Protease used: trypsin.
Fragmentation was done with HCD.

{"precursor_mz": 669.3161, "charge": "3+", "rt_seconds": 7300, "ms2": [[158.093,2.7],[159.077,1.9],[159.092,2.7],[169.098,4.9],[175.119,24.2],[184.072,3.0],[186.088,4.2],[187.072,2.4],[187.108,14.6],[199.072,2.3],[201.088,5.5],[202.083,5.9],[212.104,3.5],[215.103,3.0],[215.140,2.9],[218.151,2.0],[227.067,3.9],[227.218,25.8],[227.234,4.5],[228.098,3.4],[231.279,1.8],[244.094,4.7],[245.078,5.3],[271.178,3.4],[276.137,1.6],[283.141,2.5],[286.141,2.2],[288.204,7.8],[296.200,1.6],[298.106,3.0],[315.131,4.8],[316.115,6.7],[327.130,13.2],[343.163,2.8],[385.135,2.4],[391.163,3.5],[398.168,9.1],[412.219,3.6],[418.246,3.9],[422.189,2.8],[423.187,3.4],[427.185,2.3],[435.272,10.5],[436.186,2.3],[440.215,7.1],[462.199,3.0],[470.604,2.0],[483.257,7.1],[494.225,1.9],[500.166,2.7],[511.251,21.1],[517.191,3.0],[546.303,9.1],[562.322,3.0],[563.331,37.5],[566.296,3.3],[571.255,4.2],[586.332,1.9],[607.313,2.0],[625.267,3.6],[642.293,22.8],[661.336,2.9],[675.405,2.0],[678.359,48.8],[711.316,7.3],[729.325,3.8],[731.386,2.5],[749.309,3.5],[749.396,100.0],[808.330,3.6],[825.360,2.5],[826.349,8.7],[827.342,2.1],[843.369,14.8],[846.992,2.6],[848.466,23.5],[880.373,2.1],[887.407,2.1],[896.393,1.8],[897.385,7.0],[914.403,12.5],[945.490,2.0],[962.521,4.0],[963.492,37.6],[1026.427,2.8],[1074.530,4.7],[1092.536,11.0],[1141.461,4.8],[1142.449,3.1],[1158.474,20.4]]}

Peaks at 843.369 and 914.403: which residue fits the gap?
The gap amounts to 71.034; the matching residue is alanine (A) at residue mass 71.037.

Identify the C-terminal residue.
Arginine, symbol R.

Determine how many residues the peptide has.
Residues: 18.

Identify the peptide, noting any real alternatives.
APNDLMSNAEDVADQFLR (99%)

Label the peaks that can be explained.
158.093 -> y1-NH3; 159.077 -> int(AD-CO); 169.098 -> b2; 175.119 -> y1; 184.072 -> int(SN-H2O); 186.088 -> int(NA); 187.072 -> int(AD); 187.108 -> int(DV-CO); 201.088 -> int(AE); 202.083 -> int(SN); 212.104 -> int(PN); 215.103 -> int(DV); 227.067 -> int(ED-H2O); 244.094 -> int(DQ); 245.078 -> int(ED); 271.178 -> y2-NH3; 276.137 -> int(QF); 283.141 -> b3; 286.141 -> int(DVA); 288.204 -> y2; 298.106 -> int(AED-H2O); 315.131 -> int(NAE); 316.115 -> int(AED); 327.130 -> int(PND); 343.163 -> int(NDL); 391.163 -> int(DQF); 398.168 -> b4; 418.246 -> y3-NH3; 435.272 -> y3; 440.215 -> int(PNDL); 462.199 -> int(ADQF); 483.257 -> a5; 494.225 -> b5-NH3; 511.251 -> b5; 546.303 -> y4-NH3; 563.331 -> y4; 571.255 -> int(PNDLM); 625.267 -> b6-NH3; 642.293 -> b6; 661.336 -> y5-NH3; 678.359 -> y5; 711.316 -> b7-H2O; 729.325 -> b7; 731.386 -> y6-H2O; 749.396 -> y6; 825.360 -> b8-H2O; 826.349 -> b8-NH3; 843.369 -> b8; 848.466 -> y7; 896.393 -> b9-H2O; 897.385 -> b9-NH3; 914.403 -> b9; 945.490 -> y8-H2O; 963.492 -> y8; 1026.427 -> b10-NH3; 1074.530 -> y9-H2O; 1092.536 -> y9; 1158.474 -> b11

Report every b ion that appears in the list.
b2, b3, b4, b5, b6, b7, b8, b9 and b11.

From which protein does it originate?
Surfeit locus protein 4 (surf4l, Q6DGJ8), residues 2 to 19.